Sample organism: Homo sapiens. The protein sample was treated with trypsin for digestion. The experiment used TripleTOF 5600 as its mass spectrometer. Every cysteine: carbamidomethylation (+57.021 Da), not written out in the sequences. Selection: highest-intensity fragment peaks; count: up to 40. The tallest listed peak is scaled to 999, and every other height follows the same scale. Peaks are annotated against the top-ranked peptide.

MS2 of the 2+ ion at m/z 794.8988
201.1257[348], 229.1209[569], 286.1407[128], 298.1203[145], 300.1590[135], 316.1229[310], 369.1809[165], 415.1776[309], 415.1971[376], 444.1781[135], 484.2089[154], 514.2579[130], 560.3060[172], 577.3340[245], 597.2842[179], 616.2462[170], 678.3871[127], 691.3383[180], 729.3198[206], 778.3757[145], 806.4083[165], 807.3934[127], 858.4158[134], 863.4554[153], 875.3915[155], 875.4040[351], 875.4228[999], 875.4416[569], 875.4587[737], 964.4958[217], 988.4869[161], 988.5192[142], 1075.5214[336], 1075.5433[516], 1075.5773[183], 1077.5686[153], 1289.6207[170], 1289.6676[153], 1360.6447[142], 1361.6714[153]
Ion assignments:
560.31 → y5
691.34 → y6
778.38 → y7
875.42 → y8
988.52 → y9
1075.54 → y10
1289.62 → y12
229.12 → b2
300.16 → b3
415.18 → b4
514.26 → b5
858.42 → y8-NH3
201.13 → a2
286.14 → ADV internal
Leading candidate: VEADVSLPSMQGDLK (0.99)
Mods: none
Theoretical neutral mass: 1587.7814 Da
Precursor mass error: +1.0 ppm
Explained intensity: 41%
Bond coverage: 9 of 14
Precursor neutral mass: 1587.783 Da